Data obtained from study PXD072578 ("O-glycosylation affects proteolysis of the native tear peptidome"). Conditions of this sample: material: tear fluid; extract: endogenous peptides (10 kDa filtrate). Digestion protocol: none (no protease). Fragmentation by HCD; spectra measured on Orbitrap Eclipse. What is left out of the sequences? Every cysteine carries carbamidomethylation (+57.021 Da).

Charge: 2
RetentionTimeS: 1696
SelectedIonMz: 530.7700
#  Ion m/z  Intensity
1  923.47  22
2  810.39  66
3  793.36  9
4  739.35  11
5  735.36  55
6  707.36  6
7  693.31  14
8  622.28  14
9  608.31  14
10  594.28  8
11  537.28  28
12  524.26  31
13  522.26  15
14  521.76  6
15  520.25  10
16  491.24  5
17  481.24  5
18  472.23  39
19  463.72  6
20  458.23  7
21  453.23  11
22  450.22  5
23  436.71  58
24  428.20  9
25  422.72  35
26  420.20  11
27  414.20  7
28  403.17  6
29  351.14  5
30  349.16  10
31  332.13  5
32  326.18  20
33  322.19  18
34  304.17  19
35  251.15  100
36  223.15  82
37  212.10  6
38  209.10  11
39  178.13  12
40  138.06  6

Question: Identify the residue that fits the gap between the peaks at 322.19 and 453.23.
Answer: Measured gap 131.04 versus residue mass 131.04: a match to methionine (M).

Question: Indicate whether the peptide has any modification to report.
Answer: No, none to report.

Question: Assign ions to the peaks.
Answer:
326.18	y3
537.28	y5
608.31	y6
739.35	y7
810.39	y8
923.47	y9
251.15	b2
322.19	b3
453.23	b4
524.26	b5
735.36	b7
436.71	b8^2+
472.23	b9^2+
520.25	y5-NH3
793.36	y8-NH3
304.17	b3-H2O
428.20	b8-NH3^2+
463.72	b9-NH3^2+
223.15	a2
707.36	a7
521.76	p-H2O^2+
522.26	p-NH3^2+
209.10	internal HA
212.10	internal PN
349.16	internal PNH
420.20	internal APNH

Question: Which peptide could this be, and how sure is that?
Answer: HLAMAPNHAV
Confidence: 99%
Other candidates: none close

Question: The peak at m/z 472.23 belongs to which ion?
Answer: It is b9^2+ at m/z 472.23: the first 9 residues (HLAMAPNHA), charge 2+.

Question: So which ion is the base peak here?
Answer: mz=251.15; ion=b2; description=the first 2 residues (HL), charge 1+

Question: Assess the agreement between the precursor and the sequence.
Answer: The mass error is -2.8 ppm, as the calculated m/z is 530.7715.